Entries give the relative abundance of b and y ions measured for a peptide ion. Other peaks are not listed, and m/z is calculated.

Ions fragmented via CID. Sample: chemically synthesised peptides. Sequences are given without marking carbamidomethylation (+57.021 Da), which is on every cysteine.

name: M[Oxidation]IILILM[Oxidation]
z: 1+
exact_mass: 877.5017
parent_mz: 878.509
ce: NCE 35
mz        rel. int. Ion
-----------------------------
261.127   4         b2
279.137   4         y2
374.211   33        b3
392.221   8         y3
487.295   51        b4
505.305   18        y4
600.379   100       b5
618.390   12        y5
713.463   78        b6

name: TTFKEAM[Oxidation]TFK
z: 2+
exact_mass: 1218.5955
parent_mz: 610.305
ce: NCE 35
mz        rel. int. Ion
-----------------------------
203.103   4         b2
294.181   6         y2
350.171   2         b3
395.229   9         y3
435.723   10        y7^2
478.266   6         b4
509.257   100       y8^2
537.252   2         b9^2
542.264   8         y4
559.781   12        y9^2
613.301   2         y5
678.346   17        b6
742.344   60        y6
825.381   6         b7
870.439   34        y7
926.429   7         b8
1017.507  25        y8
1073.497  11        b9

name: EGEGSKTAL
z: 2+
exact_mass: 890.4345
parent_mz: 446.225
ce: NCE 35
mz        rel. int. Ion
-----------------------------
132.102   35        y1
187.071   60        b2
203.139   12        y2
260.160   5         y5^2
304.187   10        y3
316.114   35        b3
345.159   5         b7^2
353.193   45        y7^2
373.135   20        b4
380.677   43        b8^2
381.703   18        y8^2
432.282   27        y4
460.167   8         b5
519.314   38        y5
576.335   100       y6
588.262   8         b6
689.310   18        b7
705.378   73        y7
760.347   73        b8
762.399   45        y8

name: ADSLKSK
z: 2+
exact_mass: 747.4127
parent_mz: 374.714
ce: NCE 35
mz        rel. int. Ion
-----------------------------
147.113   6         y1
187.071   37        b2
234.145   12        y2
274.103   10        b3
281.682   94        y5^2
339.195   40        y6^2
362.240   24        y3
387.187   3         b4
475.324   20        y4
515.282   3         b5
562.356   100       y5
602.314   8         b6
677.383   11        y6

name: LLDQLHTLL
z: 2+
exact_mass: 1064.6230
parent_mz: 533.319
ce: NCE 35
mz        rel. int. Ion
-----------------------------
227.175   19        b2
242.150   2         y4^2
245.186   4         y2
342.202   7         b3
346.234   3         y3
411.229   10        b7^2
420.235   5         y7^2
467.771   100       b8^2
470.261   5         b4
476.777   17        y8^2
483.293   15        y4
583.345   5         b5
596.377   8         y5
720.404   10        b6
724.435   9         y6
821.452   21        b7
839.462   73        y7
934.536   30        b8
952.546   8         y8

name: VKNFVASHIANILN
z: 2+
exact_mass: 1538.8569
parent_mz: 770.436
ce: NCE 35
mz        rel. int. Ion
-----------------------------
246.145   1         y2
473.272   1         y4
489.282   1         b4
534.303   1         b10^2
544.309   2         y5
588.350   4         b5
591.325   4         b11^2
647.867   59        b12^2
657.393   4         y6
659.388   3         b6
704.409   100       b13^2
746.420   3         b7
794.452   2         y7
881.484   4         y8
883.478   3         b8
952.521   6         y9
996.562   6         b9
1051.589  2         y10
1067.600  6         b10
1181.643  4         b11
1198.658  2         y11
1294.727  6         b12
1312.701  3         y12

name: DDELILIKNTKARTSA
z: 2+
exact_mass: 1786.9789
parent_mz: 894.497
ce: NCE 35
mz        rel. int. Ion
-----------------------------
360.104   24        b3
424.733   12        y8^2
434.236   18        y4
473.188   29        b4
505.273   29        y5
586.272   41        b5
601.864   12        y11^2
633.368   18        y6
642.364   24        b11^2
658.406   12        y12^2
699.356   53        b6
714.948   24        y13^2
734.416   29        y7
755.933   35        b13^2
779.470   94        y14^2
806.457   71        b14^2
812.440   18        b7
836.983   71        y15^2
848.458   88        y8
849.973   71        b15^2
976.553   100       y9
1089.637  71        y10
1202.722  59        y11
1283.721  12        b11
1315.806  12        y12

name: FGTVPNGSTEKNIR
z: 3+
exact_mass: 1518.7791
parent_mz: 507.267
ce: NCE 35
mz        rel. int. Ion
-----------------------------
205.097   4         b2
288.203   4         y2
306.145   5         b3
405.213   10        b4
424.235   1         y7^2
452.746   3         y8^2
558.294   100       y10^2
607.828   10        y11^2
616.309   1         b6
658.352   33        y12^2
659.383   6         y5
673.330   1         b7
686.863   16        y13^2

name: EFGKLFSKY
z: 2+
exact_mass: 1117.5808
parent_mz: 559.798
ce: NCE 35
mz        rel. int. Ion
-----------------------------
182.081   38        y1
277.118   11        b2
288.163   3         b5^2
310.176   26        y2
334.140   2         b3
361.697   2         b6^2
393.231   5         y6^2
397.208   49        y3
405.213   8         b7^2
421.742   27        y7^2
462.235   7         b4
469.261   84        b8^2
495.276   100       y8^2
544.277   61        y4
575.319   8         b5
657.361   81        y5
722.387   15        b6
785.456   7         y6
809.419   14        b7
842.477   81        y7
937.514   37        b8
989.545   2         y8

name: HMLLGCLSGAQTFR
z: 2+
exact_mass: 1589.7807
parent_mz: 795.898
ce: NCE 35
mz        rel. int. Ion
-----------------------------
269.107   23        b2
322.187   3         y2
382.191   19        b3
383.696   1         y7^2
423.235   6         y3
440.238   2         y8^2
495.275   23        b4
520.253   2         y9^2
548.764   3         y10^2
551.294   7         y4
552.296   11        b5
584.784   3         b11^2
605.306   3         y11^2
622.331   6         y5
679.352   27        y6
708.842   2         b13^2
712.327   14        b6
727.368   9         y13^2
766.384   46        y7
825.411   17        b7
879.468   18        y8
912.443   14        b8
969.464   5         b9
1039.499  20        y9
1040.502  23        b10
1096.520  100       y10
1168.560  8         b11
1209.604  60        y11
1269.608  5         b12
1322.688  92        y12
1416.676  9         b13
1453.729  10        y13

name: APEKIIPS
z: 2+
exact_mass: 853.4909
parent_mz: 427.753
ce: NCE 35
mz        rel. int. Ion
-----------------------------
169.097   3         b2
203.103   70        y2
298.140   3         b3
316.187   5         y3
326.705   3         b6^2
375.231   21        b7^2
392.234   67        y7^2
539.319   6         b5
557.366   4         y5
652.403   100       b6
686.408   12        y6
783.461   2         y7

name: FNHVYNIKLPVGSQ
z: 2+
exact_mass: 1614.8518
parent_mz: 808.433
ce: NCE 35
mz        rel. int. Ion
-----------------------------
234.108   2         y2
262.119   2         b2
291.130   4         y3
364.719   2         y7^2
390.198   5         y4
399.178   23        b3
421.261   2         y8^2
478.282   1         y9^2
487.251   77        y5
498.246   36        b4
559.814   9         y10^2
565.311   3         b9^2
600.335   29        y6
613.838   6         b10^2
661.309   21        b5
663.372   27        b11^2
677.878   56        y12^2
691.883   11        b12^2
728.430   53        y7
734.899   24        y13^2
735.399   66        b13^2
775.352   21        b6
841.514   18        y8
888.436   59        b7
955.557   32        y9
1016.531  17        b8
1118.620  100       y10
1129.615  59        b9
1217.689  23        y11
1226.668  8         b10
1325.736  11        b11
1354.748  4         y12
1382.758  3         b12
1468.791  6         y13
1469.790  10        b13